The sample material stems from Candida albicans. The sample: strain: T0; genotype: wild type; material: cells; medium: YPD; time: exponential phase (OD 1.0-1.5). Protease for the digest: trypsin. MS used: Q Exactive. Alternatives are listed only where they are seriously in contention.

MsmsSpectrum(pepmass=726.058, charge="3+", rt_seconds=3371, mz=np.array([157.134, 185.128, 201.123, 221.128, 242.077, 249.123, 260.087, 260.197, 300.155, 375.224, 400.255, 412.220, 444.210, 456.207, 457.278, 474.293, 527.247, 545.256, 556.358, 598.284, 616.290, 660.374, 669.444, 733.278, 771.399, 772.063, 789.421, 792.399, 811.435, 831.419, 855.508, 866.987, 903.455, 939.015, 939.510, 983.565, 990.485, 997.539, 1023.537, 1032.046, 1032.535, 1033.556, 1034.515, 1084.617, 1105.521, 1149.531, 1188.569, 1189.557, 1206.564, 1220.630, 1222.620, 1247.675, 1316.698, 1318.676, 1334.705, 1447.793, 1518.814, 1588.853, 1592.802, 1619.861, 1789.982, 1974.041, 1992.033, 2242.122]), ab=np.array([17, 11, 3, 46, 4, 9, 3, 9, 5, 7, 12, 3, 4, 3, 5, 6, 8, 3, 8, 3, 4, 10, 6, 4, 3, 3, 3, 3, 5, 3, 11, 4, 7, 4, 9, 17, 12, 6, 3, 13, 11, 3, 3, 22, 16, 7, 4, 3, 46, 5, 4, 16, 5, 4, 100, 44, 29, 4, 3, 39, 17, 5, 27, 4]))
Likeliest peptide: IADSGLTALSYTQE[+57.0215]LRPGVK
ID confidence: 0.90
Modified residues: carbamidomethylation on E14 | Elemental formula: C95H158N26O32 | Residues the ladder does not order: P17-K20
Peaks accounted for:
y11+	1334.705
y12+	1447.793
y14+	1619.861
y13+	1518.814
y18+	1992.033
y9+	1084.617
y16+	1789.982
a2+	157.134
y8+	983.565
y10+	1247.675
y19++	1032.046
y4+	400.255
b2+	185.128
y7+	855.508
y5+	556.358
y6+	669.444
y11-H2O+	1316.698
y18-H2O+	1974.041
b3+	300.155
y15++	866.987
DSG-H2O internal	242.077
b5+	444.210
y17++	939.015
y19-NH3++	1023.537
LS internal	201.123
DSG internal	260.087